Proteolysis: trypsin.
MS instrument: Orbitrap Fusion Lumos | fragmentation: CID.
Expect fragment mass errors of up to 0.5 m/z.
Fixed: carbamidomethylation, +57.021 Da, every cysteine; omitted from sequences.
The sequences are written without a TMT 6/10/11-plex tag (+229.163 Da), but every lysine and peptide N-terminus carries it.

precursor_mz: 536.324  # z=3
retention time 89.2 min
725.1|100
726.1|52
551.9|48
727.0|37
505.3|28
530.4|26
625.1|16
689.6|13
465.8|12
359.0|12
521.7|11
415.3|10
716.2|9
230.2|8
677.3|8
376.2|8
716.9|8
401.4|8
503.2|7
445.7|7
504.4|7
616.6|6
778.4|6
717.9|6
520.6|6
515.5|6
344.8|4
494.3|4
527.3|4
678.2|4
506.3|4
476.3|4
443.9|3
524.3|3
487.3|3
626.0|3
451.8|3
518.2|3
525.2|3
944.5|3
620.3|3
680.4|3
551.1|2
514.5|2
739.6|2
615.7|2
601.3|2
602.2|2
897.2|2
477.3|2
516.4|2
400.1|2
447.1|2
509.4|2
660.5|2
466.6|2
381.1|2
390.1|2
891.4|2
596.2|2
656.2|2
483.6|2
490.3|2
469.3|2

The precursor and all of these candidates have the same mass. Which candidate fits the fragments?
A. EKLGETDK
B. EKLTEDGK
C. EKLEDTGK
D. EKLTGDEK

D, EKLTGDEK.

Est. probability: 0.99
Labelled peaks: b6^2 at 551.9; y2 at 505.3; precursor-H2O^3 at 530.4; y7^2 at 625.1; b4^2 at 465.8; b2^2 at 359.0; b3^2 at 415.3; y4 at 677.3; y1 at 376.2; y5 at 778.4; b5^2 at 494.3; y4 iso1 at 678.2; y2 iso1 at 506.3; y2-H2O at 487.3; y3 at 620.3; y6 at 891.4